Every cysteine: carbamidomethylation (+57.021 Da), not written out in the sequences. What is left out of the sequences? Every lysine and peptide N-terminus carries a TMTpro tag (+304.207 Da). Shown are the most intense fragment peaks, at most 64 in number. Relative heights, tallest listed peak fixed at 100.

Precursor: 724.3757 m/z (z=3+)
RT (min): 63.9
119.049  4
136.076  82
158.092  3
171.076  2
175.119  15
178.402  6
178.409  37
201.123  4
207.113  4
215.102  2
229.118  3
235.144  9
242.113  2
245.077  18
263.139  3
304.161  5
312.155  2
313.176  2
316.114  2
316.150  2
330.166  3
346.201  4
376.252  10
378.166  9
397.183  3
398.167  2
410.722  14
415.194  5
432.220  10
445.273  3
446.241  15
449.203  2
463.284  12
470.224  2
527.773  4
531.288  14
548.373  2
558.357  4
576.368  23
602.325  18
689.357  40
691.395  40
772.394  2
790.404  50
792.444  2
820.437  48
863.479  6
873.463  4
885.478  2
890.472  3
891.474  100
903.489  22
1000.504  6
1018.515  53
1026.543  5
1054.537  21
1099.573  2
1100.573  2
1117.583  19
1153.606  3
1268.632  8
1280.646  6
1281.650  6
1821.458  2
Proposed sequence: ASIDEAYVDLTSAVQER
Estimated confidence: very strong, 99%
Modified residues: only the fixed ones; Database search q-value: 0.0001; From protein: DNA polymerase eta (POLH, Q9Y253); Protein's organism: Homo sapiens; Precursor neutral mass: 2170.105 Da; Order not fixed by the main ion series: none
Peak identities:
136.08: immonium Y
158.09: y1-NH3
175.12: y1
201.12: int(SI)
215.10: int(VD)
229.12: int(ID)
235.14: int(YV-CO)
245.08: int(DE)
263.14: int(YV)
304.16: y2
312.16: int(DLT-H2O)
316.11: int(DEA)
316.15: int(SID)
330.17: int(DLT)
376.25: b1
378.17: int(YVD)
415.19: y3-NH3
432.22: y3
445.27: b2-H2O
449.20: int(AYVD)
463.28: b2
531.29: y4
548.37: a3
558.36: b3-H2O
576.37: b3
602.33: y5
689.36: y6
691.40: b4
772.39: y7-H2O
790.40: y7
792.44: a5
820.44: b5
863.48: a6
873.46: b6-H2O
885.48: y8-H2O
891.47: b6
903.49: y8
1000.50: y9-H2O
1018.52: y9
1026.54: a7
1054.54: b7
1099.57: y10-H2O
1100.57: y10-H2O iso1
1117.58: y10
1153.61: b8
1268.63: b9
1280.65: y11
1281.65: y11 iso1

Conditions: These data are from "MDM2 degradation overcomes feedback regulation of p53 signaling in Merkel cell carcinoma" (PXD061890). Biological source: Homo sapiens. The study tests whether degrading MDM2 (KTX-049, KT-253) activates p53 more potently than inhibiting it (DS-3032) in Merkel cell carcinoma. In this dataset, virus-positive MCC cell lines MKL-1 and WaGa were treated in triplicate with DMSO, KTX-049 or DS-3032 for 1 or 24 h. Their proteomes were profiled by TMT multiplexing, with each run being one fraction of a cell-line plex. Digestion enzyme: trypsin. The spectra come from Orbitrap Fusion Lumos, and fragmentation was by HCD.